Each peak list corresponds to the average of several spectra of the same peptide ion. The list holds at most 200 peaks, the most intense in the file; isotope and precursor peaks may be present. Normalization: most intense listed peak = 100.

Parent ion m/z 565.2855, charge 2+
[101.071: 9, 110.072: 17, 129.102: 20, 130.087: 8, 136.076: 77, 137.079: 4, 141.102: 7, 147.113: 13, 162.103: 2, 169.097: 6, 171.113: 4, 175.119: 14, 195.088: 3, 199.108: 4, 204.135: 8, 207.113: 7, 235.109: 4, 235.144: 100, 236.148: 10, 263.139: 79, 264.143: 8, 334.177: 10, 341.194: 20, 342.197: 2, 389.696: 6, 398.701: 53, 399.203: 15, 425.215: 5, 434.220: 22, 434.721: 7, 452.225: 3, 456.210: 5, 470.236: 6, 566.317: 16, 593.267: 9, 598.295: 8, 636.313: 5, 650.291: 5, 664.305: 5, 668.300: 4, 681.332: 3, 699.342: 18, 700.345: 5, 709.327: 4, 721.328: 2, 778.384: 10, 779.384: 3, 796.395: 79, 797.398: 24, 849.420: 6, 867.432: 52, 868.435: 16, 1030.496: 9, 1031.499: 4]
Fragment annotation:
m/z 101.071: immonium Q
m/z 110.072: immonium H
m/z 129.102: y(1)-H2O
m/z 130.087: y(1)-NH3
m/z 136.076: immonium Y
m/z 137.079: immonium Y M+1
m/z 141.102: int(AP-CO)
m/z 147.113: y(1)
m/z 169.097: int(AP)
m/z 171.113: int(PT-CO)
m/z 195.088: int(HG)
m/z 199.108: int(PT)
m/z 204.135: y(2)
m/z 207.113: int(YA-CO)
m/z 235.109: int(YA)
m/z 235.144: a(2)
m/z 236.148: a(2) M+1
m/z 263.139: b(2)
m/z 264.143: b(2) M+1
m/z 334.177: b(3)
m/z 341.194: y(3)
m/z 342.197: y(3) M+1
m/z 389.696: y(7)-H2O²⁺
m/z 398.701: y(7)²⁺
m/z 399.203: y(7)²⁺ M+1
m/z 425.215: y(8)-H2O²⁺
m/z 434.220: y(8)²⁺
m/z 434.721: y(8)²⁺ M+1
m/z 452.225: y(4)-H2O
m/z 456.210: int(PTQE)
m/z 470.236: y(4)
m/z 593.267: int(PTQEH)
m/z 598.295: y(5)
m/z 650.291: int(PTQEHG)
m/z 681.332: y(6)-H2O
m/z 699.342: y(6)
m/z 700.345: y(6) M+1
m/z 778.384: y(7)-H2O
m/z 779.384: y(7)-H2O M+1
m/z 796.395: y(7)
m/z 797.398: y(7) M+1
m/z 849.420: y(8)-H2O
m/z 867.432: y(8)
m/z 868.435: y(8) M+1
m/z 1030.496: y(9)
m/z 1031.499: y(9) M+1
Call: VYAPTQEHGK
How sure: 0.99
Modifications: none; Formula: C50H76N14O16; Theoretical neutral mass: 1128.5564 Da; Share of listed intensity explained: 94%; Backbone bonds with an ion: 9 of 9

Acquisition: The sample is from Escherichia coli. Spectra were acquired by HCD fragmentation.